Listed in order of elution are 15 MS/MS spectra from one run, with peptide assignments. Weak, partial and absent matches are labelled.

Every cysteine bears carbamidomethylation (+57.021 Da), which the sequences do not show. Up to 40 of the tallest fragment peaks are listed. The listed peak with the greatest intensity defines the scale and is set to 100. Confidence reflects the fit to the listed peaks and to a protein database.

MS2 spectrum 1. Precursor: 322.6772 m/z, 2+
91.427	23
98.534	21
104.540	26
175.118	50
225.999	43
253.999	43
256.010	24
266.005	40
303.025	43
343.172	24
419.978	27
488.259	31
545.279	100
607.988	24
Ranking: {"VGGGGAAR": "90%"}
Formula: C25H45N11O9
Precursor mass error: -0.5 ppm
Intensity explained: 35%
Observed mass: 643.340 Da
Stretches of unproven order: G3-A7
Fragment annotation: y1 (175.118), y6 (488.259), y7 (545.279)

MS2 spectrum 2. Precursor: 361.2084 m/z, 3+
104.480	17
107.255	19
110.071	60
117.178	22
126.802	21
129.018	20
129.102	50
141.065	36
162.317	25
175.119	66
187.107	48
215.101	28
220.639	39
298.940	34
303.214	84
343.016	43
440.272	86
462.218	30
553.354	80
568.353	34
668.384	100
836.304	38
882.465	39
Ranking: {"KADVDLHKR": "99%"}
Formula: C46H80N16O14
Precursor mass error: -0.6 ppm
Intensity explained: 58%
Observed mass: 1080.603 Da
Stretches of unproven order: K1-V4
Fragment annotation: imm(H) (110.071), y1 (175.119), internal DV-CO (187.107), internal DV (215.101), y3²⁺ (220.639), y2 (303.214), y3 (440.272), y4 (553.354), y5 (668.384)

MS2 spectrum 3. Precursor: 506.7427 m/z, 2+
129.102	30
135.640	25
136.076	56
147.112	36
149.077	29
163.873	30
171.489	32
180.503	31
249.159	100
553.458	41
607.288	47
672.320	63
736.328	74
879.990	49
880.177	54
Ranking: {"KNSSGSSSMK": "55%"}
Observed mass: 1011.471 Da
Fragment annotation: y1-H2O (129.102), y1 (147.112)

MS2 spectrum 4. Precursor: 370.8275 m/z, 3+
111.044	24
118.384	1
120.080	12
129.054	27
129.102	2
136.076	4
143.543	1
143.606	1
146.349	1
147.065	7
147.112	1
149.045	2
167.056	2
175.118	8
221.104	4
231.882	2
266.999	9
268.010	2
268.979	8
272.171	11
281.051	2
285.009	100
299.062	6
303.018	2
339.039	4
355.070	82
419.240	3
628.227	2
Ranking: {"M(ox)HEYDFPR": "90%"}
Formula: C49H67N13O15S
Precursor mass error: +0.6 ppm
Intensity explained: 13%
Observed mass: 1109.461 Da
Stretches of unproven order: M1-D5
Fragment annotation: imm(F) (120.080), imm(Y) (136.076), y1 (175.118), b2-CH4SO (221.104), y2 (272.171), y3 (419.240)

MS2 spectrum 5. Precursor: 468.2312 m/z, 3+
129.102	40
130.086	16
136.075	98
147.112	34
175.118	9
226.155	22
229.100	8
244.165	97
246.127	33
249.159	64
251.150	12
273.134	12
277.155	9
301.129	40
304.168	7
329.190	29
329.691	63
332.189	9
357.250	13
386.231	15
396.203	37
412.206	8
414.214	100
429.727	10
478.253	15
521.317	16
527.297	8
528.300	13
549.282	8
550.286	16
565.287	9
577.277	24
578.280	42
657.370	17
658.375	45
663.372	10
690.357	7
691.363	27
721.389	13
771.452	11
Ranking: {"CISSPHFQVAEK": "90%"}
Formula: C61H95N17O19S
Precursor mass error: +0.5 ppm
Intensity explained: 16%
Observed mass: 1401.672 Da
Stretches of unproven order: C1-I2, F7-E11
Fragment annotation: y1-H2O (129.102), y1-NH3 (130.086), y1 (147.112), a2 (246.127), y7²⁺ (429.727), y8²⁺ (478.253), y10²⁺ (565.287), y6 (721.389)

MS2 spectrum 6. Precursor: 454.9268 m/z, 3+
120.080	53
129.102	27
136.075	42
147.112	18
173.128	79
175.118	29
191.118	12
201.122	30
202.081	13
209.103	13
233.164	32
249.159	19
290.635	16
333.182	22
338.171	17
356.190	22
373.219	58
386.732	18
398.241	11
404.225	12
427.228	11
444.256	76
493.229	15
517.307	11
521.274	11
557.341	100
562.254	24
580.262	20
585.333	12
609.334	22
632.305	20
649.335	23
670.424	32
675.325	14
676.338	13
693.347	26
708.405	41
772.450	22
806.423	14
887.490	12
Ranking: {"AHFHSLIIAPTR": "99%"}
Formula: C63H99N19O15
Precursor mass error: +1.3 ppm
Intensity explained: 60%
Observed mass: 1361.759 Da
Stretches of unproven order: A1-H2, F3-H4, P10-T11
Fragment annotation: imm(F) (120.080), internal SL-CO (173.128), y1 (175.118), internal SL (201.122), b2 (209.103), b5²⁺ (290.635), b6-H2O²⁺ (338.171), y3-NH3 (356.190), y3 (373.219), y4-NH3 (427.228), y4 (444.256), b4 (493.229), y5 (557.341), b5-H2O (562.254), b5 (580.262), y6 (670.424), b6 (693.347), b7 (806.423)

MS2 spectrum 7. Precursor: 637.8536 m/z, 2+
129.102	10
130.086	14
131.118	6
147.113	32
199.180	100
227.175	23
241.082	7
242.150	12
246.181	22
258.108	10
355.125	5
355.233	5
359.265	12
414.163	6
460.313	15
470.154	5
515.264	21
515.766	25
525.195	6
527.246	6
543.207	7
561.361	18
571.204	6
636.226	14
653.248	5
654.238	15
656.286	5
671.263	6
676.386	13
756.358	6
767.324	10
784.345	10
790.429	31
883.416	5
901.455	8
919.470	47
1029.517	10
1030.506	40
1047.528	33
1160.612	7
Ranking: {"KEIENETGKVK": "35%"}
Observed mass: 1273.693 Da
Fragment annotation: y1-H2O (129.102), y1-NH3 (130.086), y1 (147.113), y2 (246.181), b9²⁺ (515.264), b9²⁺+i (515.766), b8-H2O (883.416), b9 (1029.517)

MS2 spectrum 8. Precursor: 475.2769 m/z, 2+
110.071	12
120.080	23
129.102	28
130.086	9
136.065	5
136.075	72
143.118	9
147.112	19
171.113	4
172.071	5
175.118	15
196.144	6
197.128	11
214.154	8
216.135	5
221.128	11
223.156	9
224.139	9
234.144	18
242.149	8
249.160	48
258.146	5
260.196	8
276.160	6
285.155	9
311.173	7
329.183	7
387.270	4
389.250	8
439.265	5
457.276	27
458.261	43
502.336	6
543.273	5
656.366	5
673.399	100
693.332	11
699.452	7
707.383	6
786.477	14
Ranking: {"YIGNLITR": "99%"}
Formula: C43H72N12O12
Precursor mass error: -0.0 ppm
Intensity explained: 48%
Observed mass: 948.539 Da
Stretches of unproven order: G3-N4, I6-T7
Fragment annotation: imm(Y) (136.075), internal IG-CO (143.118), internal IG (171.113), internal GN (172.071), y1 (175.118), a2 (249.160), internal IGN (285.155), y3 (389.250), y4 (502.336), b6-H2O (656.366), y6 (673.399), y7 (786.477)

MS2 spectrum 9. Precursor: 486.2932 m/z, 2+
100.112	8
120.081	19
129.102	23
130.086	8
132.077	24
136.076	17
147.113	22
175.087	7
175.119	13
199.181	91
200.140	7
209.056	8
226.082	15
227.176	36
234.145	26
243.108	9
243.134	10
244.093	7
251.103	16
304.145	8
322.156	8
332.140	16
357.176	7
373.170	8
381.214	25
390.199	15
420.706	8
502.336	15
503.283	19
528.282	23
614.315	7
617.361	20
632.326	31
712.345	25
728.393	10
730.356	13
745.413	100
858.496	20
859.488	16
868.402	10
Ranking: {"LLIELNEK": "98%"}
Formula: C44H78N10O14
Precursor mass error: +2.0 ppm
Intensity explained: 55%
Observed mass: 970.572 Da
Stretches of unproven order: N6-E7
Fragment annotation: y1-H2O (129.102), y1-NH3 (130.086), y1 (147.113), a2 (199.181), internal NE-H2O (226.082), b2 (227.176), internal IE (243.134), internal NE (244.093), internal ELN (357.176), y3-NH3 (373.170), y3 (390.199), y4 (503.283), y5-H2O (614.315), y5 (632.326), y6 (745.413), y7 (858.496)

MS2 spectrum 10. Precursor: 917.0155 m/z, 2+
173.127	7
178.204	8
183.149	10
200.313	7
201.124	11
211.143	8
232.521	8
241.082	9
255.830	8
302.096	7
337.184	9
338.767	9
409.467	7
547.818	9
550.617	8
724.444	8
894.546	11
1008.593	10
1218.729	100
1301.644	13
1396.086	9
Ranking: {"VTADDLPLNAVSLHLVR": "90%"}
Formula: C81H137N23O25
Precursor mass error: +0.5 ppm
Intensity explained: 62%
Observed mass: 1832.016 Da
Stretches of unproven order: V1-T2, A3-L6, P7-L8, A10-V11, S12-R17
Fragment annotation: a2 (173.127), internal LP-CO (183.149), b2 (201.124), internal LP (211.143), internal ADD (302.096), y6 (724.444), y8 (894.546), y9 (1008.593), y11 (1218.729)

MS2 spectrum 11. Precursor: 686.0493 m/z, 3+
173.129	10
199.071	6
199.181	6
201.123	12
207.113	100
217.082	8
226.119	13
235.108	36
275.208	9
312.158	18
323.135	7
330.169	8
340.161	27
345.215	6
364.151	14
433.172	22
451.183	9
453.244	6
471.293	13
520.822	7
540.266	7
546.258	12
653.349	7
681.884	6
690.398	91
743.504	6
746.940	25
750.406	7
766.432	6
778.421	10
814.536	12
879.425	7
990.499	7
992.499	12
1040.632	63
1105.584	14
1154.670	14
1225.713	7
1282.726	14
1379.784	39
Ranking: {"SFESILPGANPEALELLKK": "99%"}
Formula: C94H154N22O29
Precursor mass error: +0.4 ppm
Intensity explained: 86%
Observed mass: 2055.126 Da
Stretches of unproven order: S1-F2, P11-E12, L14-L17
Fragment annotation: internal SI-CO (173.129), internal ES-H2O (199.071), internal SI (201.123), a2 (207.113), internal ES (217.082), internal PGA (226.119), b2 (235.108), y2 (275.208), internal ESI-H2O (312.158), internal ESI (330.169), internal PGAN (340.161), b3 (364.151), b4-H2O (433.172), b4 (451.183), y9²⁺ (520.822), internal PEALE (540.266), b5-H2O (546.258), internal PEALEL (653.349), y13-NH3²⁺ (681.884), y13²⁺ (690.398), y6 (743.504), y14²⁺ (746.940), y7 (814.536), y9 (1040.632), y10 (1154.670), y11 (1225.713), y12 (1282.726), y13 (1379.784)

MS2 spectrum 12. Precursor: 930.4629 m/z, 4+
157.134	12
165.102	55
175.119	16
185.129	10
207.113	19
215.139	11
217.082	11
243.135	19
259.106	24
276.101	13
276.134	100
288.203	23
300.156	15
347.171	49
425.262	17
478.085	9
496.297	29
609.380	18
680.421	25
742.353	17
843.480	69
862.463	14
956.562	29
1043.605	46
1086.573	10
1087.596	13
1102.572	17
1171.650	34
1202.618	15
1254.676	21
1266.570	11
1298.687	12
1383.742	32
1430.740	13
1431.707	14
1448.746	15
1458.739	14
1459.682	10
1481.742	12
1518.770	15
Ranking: {"FQAIDTPGILDRPTEEM(ox)NNIEM(ox)QSIYAIAHLR": "85%"}
Formula: C161H256N44O53S2
Precursor mass error: +2.5 ppm
Intensity explained: 66%
Observed mass: 3717.822 Da
Stretches of unproven order: F1-Q2, I4-M22
Fragment annotation: internal AI-CO (157.134), y1 (175.119), internal AI (185.129), internal IE-CO (215.139), internal DT (217.082), internal IE (243.135), b2-NH3 (259.106), internal M(ox)Q (276.101), b2 (276.134), y2 (288.203), internal AID (300.156), b3 (347.171), y3 (425.262), y4 (496.297), y5 (609.380), y6 (680.421), y7 (843.480), y8 (956.562), y9 (1043.605), y10 (1171.650), y12-CH4SO (1383.742)

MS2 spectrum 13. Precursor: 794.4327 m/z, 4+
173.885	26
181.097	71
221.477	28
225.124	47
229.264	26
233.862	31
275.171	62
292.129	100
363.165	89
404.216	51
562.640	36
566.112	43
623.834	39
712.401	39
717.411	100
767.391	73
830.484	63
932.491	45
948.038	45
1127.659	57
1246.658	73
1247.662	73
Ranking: {"YQAIQSFLDSKPPKESLDPTVISIIEGAK": "90%"}
Formula: C144H232N34O46
Precursor mass error: +4.9 ppm
Intensity explained: 43%
Observed mass: 3173.702 Da
Stretches of unproven order: Y1-Q2, I4-D18, P19-V21, S23-I25, G27-K29
Fragment annotation: y3 (275.171), b2 (292.129), b3 (363.165), y4 (404.216), y7 (717.411), y8 (830.484), y11 (1127.659)

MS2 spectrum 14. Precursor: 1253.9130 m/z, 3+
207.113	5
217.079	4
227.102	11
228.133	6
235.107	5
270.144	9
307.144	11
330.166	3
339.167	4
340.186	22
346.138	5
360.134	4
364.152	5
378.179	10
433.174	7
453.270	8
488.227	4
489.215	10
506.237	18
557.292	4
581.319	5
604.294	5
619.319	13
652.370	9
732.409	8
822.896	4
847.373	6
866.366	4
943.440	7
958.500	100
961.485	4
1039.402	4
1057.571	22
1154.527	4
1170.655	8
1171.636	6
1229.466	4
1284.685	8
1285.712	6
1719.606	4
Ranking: {"STVSTQNENTNEDESFESFSELNLVPELIQACK": "90%"}
Formula: C158H247N41O63S
Precursor mass error: +1.8 ppm
Intensity explained: 81%
Observed mass: 3758.717 Da
Stretches of unproven order: S1-Q6, N7-E8, N9-L22, P26-E27, C32-K33
Fragment annotation: internal SF-CO (207.113), internal ES (217.079), internal PE (227.102), internal LN (228.133), internal SF (235.107), b3-H2O (270.144), y2 (307.144), internal SEL (330.166), internal PEL (340.186), internal ESF-H2O (346.138), internal QAC (360.134), internal ESF (364.152), y3 (378.179), internal PELI (453.270), y4-H2O (488.227), y4-NH3 (489.215), y4 (506.237), b6 (604.294), y5 (619.319), y6 (732.409), b8 (847.373), y8 (958.500), y9 (1057.571), y10 (1170.655), y11 (1284.685)

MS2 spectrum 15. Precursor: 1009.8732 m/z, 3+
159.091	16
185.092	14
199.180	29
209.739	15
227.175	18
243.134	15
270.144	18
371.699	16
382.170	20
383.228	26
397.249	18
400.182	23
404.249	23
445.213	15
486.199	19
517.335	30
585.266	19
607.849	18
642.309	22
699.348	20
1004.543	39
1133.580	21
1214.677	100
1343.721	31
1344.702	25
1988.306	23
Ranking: {"LITSVVSTGQWPSSQIEPLCDVLLGVTK": "60%"}
Observed mass: 3026.598 Da
Fragment annotation: imm(W) (159.091), internal PS (185.092), a2 (199.180), b2 (227.175), internal IE (243.134), internal PSSQ (400.182), y4 (404.249), internal PLCD (486.199), y5 (517.335), internal PLCDV (585.266), y11²⁺ (607.849), internal PSSQIE (642.309), y9 (1004.543), y11 (1214.677), y12 (1343.721)

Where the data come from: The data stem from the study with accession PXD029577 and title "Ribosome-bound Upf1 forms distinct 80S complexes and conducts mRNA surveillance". The sample comes from Saccharomyces cerevisiae. The study asks when and how the nonsense-mediated mRNA decay factors Upf1, Upf2 and Upf3 associate with ribosomes in yeast. FLAG-tagged wild-type and mutant Upf proteins were immunopurified with their bound ribosomes, and the input and immunopurified ribosome fractions were analysed by mass spectrometry. Biological triplicates of each strain were measured in technical triplicate. RNase I-digested lysates; anti-FLAG immunopurification of ribosomes; sucrose cushion pelleting; short SDS-PAGE, in-gel trypsin digestion; nanoLC C18 reversed-phase, 60 min gradient; data-dependent HCD MS/MS on Orbitrap Fusion Lumos or Q Exactive. Experimental condition: method: Orbitrap Fusion Lumos, C-terminal FLAG tag dataset. The proteins had been digested by trypsin.